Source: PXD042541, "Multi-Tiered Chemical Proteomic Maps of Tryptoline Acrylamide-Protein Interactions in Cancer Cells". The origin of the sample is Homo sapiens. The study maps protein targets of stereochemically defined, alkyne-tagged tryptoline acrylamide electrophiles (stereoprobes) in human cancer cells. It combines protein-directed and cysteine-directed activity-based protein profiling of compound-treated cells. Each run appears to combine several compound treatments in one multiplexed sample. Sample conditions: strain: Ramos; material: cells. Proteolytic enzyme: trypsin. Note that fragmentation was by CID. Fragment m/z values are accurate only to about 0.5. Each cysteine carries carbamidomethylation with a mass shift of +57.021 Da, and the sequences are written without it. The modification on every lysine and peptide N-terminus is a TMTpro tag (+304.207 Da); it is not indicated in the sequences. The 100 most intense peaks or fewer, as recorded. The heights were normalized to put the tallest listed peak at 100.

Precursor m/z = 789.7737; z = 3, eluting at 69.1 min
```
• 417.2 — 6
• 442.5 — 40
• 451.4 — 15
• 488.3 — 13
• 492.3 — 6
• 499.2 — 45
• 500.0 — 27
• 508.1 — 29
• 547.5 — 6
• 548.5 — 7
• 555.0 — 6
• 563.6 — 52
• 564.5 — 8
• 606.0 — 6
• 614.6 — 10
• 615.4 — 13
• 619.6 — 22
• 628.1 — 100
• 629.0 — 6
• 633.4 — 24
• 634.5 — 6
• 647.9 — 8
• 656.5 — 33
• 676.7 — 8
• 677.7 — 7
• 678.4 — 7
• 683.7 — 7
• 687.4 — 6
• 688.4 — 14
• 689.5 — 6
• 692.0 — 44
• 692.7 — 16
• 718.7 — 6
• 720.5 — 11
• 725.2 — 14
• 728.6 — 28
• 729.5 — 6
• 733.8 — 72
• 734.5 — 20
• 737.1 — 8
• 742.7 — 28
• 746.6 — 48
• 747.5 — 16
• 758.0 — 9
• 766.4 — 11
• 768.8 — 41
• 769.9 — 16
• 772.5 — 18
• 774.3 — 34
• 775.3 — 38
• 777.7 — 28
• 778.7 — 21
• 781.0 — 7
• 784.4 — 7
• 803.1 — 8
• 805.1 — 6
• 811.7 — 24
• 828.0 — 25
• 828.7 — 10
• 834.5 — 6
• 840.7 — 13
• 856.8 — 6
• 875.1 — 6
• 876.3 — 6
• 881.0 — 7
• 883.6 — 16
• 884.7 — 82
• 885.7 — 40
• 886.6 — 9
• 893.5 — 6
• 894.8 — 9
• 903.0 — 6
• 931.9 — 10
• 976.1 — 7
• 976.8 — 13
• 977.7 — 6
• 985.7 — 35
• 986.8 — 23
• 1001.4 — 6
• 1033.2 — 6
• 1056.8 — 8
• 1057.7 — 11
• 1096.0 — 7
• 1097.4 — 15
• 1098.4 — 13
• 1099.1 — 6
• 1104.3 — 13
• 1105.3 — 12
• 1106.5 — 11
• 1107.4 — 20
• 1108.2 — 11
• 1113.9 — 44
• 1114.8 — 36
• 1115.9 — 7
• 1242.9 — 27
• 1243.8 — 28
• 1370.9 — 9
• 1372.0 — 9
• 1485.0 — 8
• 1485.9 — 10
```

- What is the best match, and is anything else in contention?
    GALSIHNQEGATPVSLALER	very high, 99%

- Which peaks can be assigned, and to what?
  417.2 (y3 +LER), 488.3 (y4 +A), 688.4 (y6 +SL), 884.7 (y8 +PV), 985.7 (y9 +T), 1056.8 (y10 +A), 1113.9 (y11 +G), 1242.9 (y12 +E), 1370.9 (y13 +Q), 1485.0 (y14 +N), 811.7 (y15++ +H), 633.4 (b4), 746.6 (b5 +I), 883.6 (b6 +H), 442.5 (b6++), 563.6 (b8++ +NQ), 628.1 (b9++ +E), 656.5 (b10++ +G), 692.0 (b11++ +A), 742.7 (b12++ +T), 840.7 (b14++ +PV), 976.1 (b17++ +SLA), 1097.4 (b19++ +LE), 548.5 (y11-H2O++), 615.4 (b4-H2O), 728.6 (b5-H2O), 875.1 (b15-H2O++), 634.5 (b4 isotope), 689.5 (y6 isotope), 729.5 (b5-H2O isotope), 747.5 (b5 isotope), 885.7 (y8 isotope), 986.8 (y9 isotope), 1114.8 (y11 isotope), 1372.0 (y13 isotope)

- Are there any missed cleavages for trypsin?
  Missed sites: 0.

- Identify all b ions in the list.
  b4, b5, b6, b8, b9, b10, b11, b12, b14, b17 and b19.

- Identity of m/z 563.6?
  The annotation at m/z 563.6 is b8++, which stands for the first 8 residues (GALSIHNQ), charge 2+.

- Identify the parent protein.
  A-kinase anchor protein 13 (AKAP13, Q12802), residues 191 to 210.